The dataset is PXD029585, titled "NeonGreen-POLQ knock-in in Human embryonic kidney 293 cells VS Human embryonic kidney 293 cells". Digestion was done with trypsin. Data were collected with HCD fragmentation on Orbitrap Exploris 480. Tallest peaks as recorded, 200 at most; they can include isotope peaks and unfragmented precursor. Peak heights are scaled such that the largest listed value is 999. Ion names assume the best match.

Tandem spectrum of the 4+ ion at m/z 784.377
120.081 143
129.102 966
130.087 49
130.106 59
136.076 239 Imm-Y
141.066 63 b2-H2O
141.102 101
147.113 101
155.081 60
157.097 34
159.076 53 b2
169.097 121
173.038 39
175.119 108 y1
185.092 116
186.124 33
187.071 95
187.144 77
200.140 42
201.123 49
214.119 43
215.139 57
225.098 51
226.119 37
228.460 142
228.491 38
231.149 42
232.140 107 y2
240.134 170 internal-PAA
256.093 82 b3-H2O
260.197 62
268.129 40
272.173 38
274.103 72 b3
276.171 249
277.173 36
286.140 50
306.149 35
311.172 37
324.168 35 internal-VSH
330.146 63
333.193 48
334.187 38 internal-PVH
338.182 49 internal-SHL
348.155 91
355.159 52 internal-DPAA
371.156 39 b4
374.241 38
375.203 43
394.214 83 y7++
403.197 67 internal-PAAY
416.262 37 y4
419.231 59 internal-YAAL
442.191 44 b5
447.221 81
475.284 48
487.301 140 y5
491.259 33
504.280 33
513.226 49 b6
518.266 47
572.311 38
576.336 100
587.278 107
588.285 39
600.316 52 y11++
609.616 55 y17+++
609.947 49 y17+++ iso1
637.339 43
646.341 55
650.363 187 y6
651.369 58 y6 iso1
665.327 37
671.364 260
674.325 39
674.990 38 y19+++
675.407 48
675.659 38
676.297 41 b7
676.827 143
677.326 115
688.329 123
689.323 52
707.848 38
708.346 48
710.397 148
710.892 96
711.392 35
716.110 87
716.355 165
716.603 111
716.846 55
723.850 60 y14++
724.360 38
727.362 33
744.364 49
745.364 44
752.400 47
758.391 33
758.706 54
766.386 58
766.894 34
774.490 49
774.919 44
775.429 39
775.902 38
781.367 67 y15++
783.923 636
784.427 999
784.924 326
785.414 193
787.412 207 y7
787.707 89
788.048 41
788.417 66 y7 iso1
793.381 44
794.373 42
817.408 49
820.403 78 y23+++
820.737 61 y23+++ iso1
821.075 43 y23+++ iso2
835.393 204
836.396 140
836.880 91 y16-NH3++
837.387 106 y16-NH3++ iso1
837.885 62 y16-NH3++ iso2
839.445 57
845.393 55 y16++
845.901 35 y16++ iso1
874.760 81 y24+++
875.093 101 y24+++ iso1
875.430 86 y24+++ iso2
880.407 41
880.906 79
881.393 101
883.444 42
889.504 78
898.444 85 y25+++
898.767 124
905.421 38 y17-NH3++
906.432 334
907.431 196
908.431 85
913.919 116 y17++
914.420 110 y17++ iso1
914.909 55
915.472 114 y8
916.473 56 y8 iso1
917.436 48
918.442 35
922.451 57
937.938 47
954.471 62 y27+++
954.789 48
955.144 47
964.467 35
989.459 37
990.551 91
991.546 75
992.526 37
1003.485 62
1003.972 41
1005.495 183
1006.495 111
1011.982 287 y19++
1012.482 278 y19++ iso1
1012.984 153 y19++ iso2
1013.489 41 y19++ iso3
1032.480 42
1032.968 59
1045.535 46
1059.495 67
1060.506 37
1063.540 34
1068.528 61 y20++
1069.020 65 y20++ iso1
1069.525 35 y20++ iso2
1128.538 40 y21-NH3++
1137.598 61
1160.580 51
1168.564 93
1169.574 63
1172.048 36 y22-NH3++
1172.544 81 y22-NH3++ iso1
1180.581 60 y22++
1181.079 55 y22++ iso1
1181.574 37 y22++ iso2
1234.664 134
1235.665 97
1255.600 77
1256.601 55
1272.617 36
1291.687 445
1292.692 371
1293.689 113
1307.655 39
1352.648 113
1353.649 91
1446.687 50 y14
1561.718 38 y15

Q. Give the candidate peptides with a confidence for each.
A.
* ASDPAAYVSHLPVHQDGSCNGLQHYAALGR 0.99
Likely co-fragmented peptide: ITPSYVAFTPEGER, charge 2, m/z 783.89; its peaks: 215.139 [b2] | 587.278 [y5] | 688.329 [y6] | 835.393 [y7] | 906.432 [y8] | 1005.495 [y9] | 1168.564 [y10] | 1255.600 [y11] | 1352.648 [y12]